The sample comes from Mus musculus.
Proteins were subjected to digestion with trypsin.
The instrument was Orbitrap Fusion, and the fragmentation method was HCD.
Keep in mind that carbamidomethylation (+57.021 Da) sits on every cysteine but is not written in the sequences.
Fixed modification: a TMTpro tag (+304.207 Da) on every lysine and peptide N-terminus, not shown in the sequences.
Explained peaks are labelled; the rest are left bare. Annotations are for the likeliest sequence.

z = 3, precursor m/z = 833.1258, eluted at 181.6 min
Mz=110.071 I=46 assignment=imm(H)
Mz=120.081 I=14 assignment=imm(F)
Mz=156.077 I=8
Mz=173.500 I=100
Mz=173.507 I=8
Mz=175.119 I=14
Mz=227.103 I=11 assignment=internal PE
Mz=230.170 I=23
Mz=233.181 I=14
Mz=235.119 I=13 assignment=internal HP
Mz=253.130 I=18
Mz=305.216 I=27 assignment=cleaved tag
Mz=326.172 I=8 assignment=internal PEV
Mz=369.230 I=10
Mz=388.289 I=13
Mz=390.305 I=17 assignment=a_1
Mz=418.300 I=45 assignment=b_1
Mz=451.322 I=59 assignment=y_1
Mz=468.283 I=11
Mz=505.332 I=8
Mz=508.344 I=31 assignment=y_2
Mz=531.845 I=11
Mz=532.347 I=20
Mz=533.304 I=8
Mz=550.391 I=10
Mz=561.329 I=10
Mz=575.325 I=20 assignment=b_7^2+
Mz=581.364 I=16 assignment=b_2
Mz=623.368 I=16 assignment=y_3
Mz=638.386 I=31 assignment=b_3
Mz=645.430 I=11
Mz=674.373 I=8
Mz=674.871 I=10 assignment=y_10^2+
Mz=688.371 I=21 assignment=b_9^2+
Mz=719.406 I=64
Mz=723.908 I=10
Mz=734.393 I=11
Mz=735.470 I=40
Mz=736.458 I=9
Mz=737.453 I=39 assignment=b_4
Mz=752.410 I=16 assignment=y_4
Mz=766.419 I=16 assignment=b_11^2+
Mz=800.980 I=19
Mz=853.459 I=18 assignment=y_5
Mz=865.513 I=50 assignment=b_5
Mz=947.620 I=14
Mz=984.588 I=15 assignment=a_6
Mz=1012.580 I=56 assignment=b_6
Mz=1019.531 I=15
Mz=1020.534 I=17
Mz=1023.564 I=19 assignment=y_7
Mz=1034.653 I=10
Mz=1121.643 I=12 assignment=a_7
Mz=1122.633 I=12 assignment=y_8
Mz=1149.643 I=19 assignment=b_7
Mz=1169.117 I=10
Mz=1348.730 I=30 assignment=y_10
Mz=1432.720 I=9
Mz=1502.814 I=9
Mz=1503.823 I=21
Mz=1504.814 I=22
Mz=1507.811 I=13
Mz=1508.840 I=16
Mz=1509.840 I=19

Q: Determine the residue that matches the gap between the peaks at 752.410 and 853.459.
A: The distance between the peaks is 101.049, which fits the residue mass of threonine (T), 101.048.

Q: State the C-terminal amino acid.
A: Lysine, i.e. K.

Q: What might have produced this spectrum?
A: LYGVQFHPEVGLTEN(deam)GK (firm)

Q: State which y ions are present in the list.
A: y1, y2, y3, y4, y5, y7, y8 and y10.

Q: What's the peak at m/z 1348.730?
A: mz=1348.730; ion=y_10; description=the last 10 residues (PEVGLTENGK), charge 1+

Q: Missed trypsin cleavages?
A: None.

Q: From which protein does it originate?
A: GMP synthase [glutamine-hydrolyzing] (Gmps, Q3THK7), residues 184 to 200.